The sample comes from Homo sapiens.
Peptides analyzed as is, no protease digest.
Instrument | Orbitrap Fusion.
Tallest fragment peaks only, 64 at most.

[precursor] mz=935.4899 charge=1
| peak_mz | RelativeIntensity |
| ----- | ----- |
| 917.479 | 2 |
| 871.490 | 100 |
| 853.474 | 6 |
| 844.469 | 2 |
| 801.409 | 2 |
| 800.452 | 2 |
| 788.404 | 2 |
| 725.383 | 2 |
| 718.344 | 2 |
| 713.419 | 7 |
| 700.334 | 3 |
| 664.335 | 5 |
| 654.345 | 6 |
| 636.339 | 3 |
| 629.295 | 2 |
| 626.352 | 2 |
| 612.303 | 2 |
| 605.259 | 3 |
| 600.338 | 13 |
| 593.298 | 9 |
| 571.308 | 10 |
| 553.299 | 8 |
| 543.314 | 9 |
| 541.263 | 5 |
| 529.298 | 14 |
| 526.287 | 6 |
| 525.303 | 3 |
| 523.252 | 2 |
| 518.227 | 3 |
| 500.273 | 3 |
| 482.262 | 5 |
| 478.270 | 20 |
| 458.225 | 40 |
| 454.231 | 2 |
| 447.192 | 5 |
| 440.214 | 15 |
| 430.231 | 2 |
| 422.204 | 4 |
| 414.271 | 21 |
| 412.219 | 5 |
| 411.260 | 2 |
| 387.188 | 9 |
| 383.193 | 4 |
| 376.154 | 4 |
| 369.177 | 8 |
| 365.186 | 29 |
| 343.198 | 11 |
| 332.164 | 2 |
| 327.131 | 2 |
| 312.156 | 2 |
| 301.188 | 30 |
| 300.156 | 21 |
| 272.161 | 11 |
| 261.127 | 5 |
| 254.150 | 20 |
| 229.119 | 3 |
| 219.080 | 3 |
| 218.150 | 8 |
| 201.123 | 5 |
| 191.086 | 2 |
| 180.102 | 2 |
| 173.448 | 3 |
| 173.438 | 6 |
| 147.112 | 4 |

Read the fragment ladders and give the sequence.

From precursor m/z 935.4899 and charge 1+, the neutral mass comes to 934.483 Da.

y ladder, read from the C-terminal end, beginning with water plus a proton (19.018):
y1 147.112: +128.094 = K
y2 218.150: +71.038 = A
y3 365.186: +147.036 = M(+15.99)
y4 478.270: +113.084 = L/I
y5 593.298: +115.028 = D
y6 664.335: +71.037 = A
What is left from the last y ion to MH+: 271.15 = a gap (residues unknown)

The b series is read from the N-terminus and starts from a proton (1.007):
b(n) 272.161: +271.154 = a gap (residues unknown)
b(n) 343.198: +71.037 = A
b(n) 458.225: +115.027 = D
b(n) 571.308: +113.083 = L/I
b(n) 718.344: +147.036 = M(+15.99)
(MH+ - H2O) less the final b ion: 199.14 = a gap (could be A + K, in either order)

Sequence with mass gaps: <271.154>ADLM[Oxidation]AK. L = Leu or Ile.

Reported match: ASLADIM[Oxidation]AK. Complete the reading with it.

Gap 271.154 -> ASL (271.153)
The peptide's calculated mass is 934.479 Da.

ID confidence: very strong
Annotated peaks: 147.11 y1; 218.15 y2; 272.16 b3; 300.16 internal LAD; 301.19 y3-64; 332.16 internal IM[Oxidation]A; 343.20 b4; 365.19 y3; 376.15 internal DIM[Oxidation]; 387.19 internal SLAD; 414.27 y4-64; 430.23 a5; 440.21 b5-18; 447.19 internal ADIM[Oxidation]; 458.23 b5; 478.27 y4; 529.30 y5-64; 543.31 a6; 553.30 b6-18; 571.31 b6; 593.30 y5; 600.34 y6-64; 654.35 b7-64; 664.34 y6; 700.33 b7-18; 713.42 y7-64; 718.34 b7; 725.38 b8-64; 800.45 y8-64; 871.49 precursor-64; 917.48 precursor-18